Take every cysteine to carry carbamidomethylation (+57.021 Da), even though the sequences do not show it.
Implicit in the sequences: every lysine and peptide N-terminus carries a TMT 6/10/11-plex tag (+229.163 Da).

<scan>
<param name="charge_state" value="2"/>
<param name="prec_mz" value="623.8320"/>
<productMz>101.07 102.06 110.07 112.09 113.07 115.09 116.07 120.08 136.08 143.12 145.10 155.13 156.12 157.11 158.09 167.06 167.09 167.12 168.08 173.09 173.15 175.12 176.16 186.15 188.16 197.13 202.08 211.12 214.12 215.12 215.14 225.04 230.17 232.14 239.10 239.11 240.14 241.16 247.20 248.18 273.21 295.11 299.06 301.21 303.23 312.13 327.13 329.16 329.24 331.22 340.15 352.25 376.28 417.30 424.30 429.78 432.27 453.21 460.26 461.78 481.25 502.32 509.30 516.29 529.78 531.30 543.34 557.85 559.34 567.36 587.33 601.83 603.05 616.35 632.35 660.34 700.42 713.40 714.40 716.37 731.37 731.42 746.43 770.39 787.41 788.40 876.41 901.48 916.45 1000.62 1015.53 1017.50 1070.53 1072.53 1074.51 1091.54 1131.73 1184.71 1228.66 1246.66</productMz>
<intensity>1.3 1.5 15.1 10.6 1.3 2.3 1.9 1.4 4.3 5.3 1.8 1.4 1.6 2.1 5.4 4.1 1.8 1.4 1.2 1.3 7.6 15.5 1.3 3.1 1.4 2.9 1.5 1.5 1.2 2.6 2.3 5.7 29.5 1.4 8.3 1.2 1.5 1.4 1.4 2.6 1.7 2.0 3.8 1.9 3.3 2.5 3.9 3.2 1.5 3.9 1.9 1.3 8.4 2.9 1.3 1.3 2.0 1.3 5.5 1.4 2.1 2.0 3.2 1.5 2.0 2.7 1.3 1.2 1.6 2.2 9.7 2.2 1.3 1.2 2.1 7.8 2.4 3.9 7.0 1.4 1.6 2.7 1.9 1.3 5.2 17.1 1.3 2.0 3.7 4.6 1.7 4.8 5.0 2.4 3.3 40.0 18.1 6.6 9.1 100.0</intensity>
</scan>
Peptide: TEAEAGLNGR (0.99)
Chemical formula: C48[13C]4H88N15[15N]O19; Calculated mass: 1245.6516 Da; Protein match: Choline dehydrogenase (betA4, Q0K5K1); Residues: 65-74; Organism: Cupriavidus necator
Ions assigned: 102.06 Imm-E, 112.09 Imm-R-NH3, 157.11 y1-H2O, 158.09 y1-NH3, 175.12 y1, 215.12 y2-NH3, 230.17 tag ion, 232.14 y2, 303.23 a1, 329.16 y3-NH3, 331.22 b1, 432.27 a2, 460.26 b2, 516.29 y5, 531.30 b3, 587.33 y6, 632.35 a4, 660.34 b4, 716.37 y7, 731.37 b5, 770.39 b6-H2O, 787.41 y8, 788.40 b6, 901.48 b7, 916.45 y9, 1015.53 b8, 1246.66 p

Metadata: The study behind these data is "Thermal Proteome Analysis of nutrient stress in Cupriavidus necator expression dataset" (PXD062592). organism=Cupriavidus necator H16. The proteins were cleaved with trypsin. Recorded on Q Exactive. Fragments with a clear isotope pattern were recalculated as singly charged ions.